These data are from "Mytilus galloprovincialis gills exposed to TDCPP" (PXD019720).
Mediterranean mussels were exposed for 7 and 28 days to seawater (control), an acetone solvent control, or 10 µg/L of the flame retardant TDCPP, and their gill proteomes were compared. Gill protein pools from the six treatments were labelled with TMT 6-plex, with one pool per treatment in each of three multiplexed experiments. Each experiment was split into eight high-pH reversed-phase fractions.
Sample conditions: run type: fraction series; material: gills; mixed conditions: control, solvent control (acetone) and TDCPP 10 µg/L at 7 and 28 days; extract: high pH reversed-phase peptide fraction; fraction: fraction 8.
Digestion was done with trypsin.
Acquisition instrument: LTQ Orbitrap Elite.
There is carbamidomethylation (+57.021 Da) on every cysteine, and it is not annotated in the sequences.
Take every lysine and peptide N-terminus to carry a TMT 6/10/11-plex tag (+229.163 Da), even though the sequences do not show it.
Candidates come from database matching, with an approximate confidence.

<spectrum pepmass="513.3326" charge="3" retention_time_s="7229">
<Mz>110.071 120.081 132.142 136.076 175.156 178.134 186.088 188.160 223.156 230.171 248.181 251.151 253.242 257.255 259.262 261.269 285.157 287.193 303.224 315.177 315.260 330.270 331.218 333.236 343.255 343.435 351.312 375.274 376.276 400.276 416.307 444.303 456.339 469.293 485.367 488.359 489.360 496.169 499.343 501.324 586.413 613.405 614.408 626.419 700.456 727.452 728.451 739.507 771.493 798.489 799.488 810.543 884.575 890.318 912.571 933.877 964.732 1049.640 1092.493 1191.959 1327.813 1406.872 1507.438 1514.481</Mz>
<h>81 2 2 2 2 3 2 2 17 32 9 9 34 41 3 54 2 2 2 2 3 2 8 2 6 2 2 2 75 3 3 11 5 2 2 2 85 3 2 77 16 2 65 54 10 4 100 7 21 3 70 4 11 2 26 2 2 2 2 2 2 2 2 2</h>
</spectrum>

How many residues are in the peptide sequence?
A total of 10 residues.

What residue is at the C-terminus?
Lysine, written K.

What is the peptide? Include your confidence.
TLGINALHIK, probability 0.99

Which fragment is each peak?
m/z 376.276: y1
m/z 489.360: y2
m/z 626.419: y3
m/z 739.507: y4
m/z 810.543: y5
m/z 331.218: b1
m/z 444.303: b2
m/z 501.324: b3
m/z 614.408: b4
m/z 728.451: b5
m/z 799.488: b6
m/z 912.571: b7
m/z 1049.640: b8
m/z 303.224: a1
m/z 416.307: a2
m/z 586.413: a4
m/z 700.456: a5
m/z 771.493: a6
m/z 884.575: a7
m/z 186.088: internal NA
m/z 223.156: internal LH-CO
m/z 251.151: internal LH
m/z 285.157: internal GIN
m/z 110.071: imm. H
m/z 230.171: whole tag

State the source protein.
Small subunit ribosomal protein S14e (MGAL_10B035440, A0A8B6EGQ2), residues 95 to 104.